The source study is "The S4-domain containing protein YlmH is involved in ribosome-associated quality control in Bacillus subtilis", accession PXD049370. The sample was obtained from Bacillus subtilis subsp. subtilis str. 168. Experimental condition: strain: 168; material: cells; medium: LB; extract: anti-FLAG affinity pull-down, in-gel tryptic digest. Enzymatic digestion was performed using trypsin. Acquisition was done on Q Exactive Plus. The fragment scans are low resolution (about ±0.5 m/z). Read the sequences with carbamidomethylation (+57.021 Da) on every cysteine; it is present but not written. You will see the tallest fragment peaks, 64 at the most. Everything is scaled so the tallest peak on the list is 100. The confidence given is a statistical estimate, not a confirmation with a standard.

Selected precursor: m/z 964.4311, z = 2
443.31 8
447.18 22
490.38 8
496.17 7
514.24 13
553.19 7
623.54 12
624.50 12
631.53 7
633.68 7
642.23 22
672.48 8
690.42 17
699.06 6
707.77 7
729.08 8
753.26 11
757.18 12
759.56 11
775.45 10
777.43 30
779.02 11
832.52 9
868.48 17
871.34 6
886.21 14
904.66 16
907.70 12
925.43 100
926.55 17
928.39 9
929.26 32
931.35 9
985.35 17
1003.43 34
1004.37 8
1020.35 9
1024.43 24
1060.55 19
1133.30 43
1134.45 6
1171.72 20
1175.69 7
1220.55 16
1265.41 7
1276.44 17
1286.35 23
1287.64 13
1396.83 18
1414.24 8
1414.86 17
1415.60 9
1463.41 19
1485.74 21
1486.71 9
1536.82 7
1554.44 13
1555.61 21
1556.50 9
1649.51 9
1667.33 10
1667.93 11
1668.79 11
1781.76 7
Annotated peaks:
753.26: y6
868.48: y7 +D
925.43: y8 +G
1024.43: y9 +V
1171.72: y10 +F
1286.35: y11 +D
1414.86: y13 +GA
707.77: y13++
1485.74: y14 +A
779.02: y15++ +A
443.31: b4
514.24: b5 +A
642.23: b7 +GA
757.18: b8 +D
1003.43: b10 +FV
1060.55: b11 +G
1175.69: b12 +D
1276.44: b13 +T
1554.44: b15 +DY
1781.76: b17 +IN
699.06: y13-H2O++
496.17: b5-H2O
553.19: b6-H2O
985.35: b10-H2O
1536.82: b15-H2O
1667.93: b16 or y16-H2O
926.55: y8 isotope
1004.37: b10 isotope
1486.71: y14 isotope
What it could be:
* [Acetyl]-EAEAAGADFVGDTDYINK (very likely)
Chemical formula: C83H122N20O33
Monoisotopic mass: 1926.8483 Da
Share of listed intensity explained: 51%
Bond coverage: 12 of 17
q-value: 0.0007
From protein: Large ribosomal subunit protein uL1 (rplA, Q06797)
Location: 86-103
Protein's organism: Bacillus subtilis
Observed mass: 1926.848 Da
Order not shown by the fragments: E1-E3, G6-A7, D14-Y15, I16-N17